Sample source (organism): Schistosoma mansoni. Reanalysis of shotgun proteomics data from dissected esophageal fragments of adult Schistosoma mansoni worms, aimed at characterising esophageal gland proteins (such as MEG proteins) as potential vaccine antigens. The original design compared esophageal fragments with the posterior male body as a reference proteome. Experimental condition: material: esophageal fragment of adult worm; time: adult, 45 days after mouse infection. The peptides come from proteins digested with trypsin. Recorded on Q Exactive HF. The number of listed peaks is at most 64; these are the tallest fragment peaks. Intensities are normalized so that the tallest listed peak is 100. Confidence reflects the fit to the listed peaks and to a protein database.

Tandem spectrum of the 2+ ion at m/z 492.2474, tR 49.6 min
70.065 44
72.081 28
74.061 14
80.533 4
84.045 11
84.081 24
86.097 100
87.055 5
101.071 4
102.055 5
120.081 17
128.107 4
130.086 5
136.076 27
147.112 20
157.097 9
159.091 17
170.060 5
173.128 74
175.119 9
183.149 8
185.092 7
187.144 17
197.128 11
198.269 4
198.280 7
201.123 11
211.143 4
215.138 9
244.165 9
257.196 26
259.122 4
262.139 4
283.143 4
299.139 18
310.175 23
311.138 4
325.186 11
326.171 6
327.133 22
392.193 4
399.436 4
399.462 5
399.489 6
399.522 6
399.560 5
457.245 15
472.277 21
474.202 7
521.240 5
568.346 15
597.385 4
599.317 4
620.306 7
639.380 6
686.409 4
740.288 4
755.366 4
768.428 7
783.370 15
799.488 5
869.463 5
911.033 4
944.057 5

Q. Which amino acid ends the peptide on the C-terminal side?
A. Lysine [K].

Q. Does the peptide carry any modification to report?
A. No modifications to list.

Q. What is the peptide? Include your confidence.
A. SIYYFYK - almost certain, 99%

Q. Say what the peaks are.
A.
  86.097 imm(L/I)
  173.128 a2
  136.076 imm(Y)
  84.081 imm(K-17)
  310.175 y2
  147.112 y1
  120.081 imm(F)
  783.370 y5
  457.245 y3
  201.123 b2
  620.306 y4
  474.202 internal YYF
  130.086 y1-17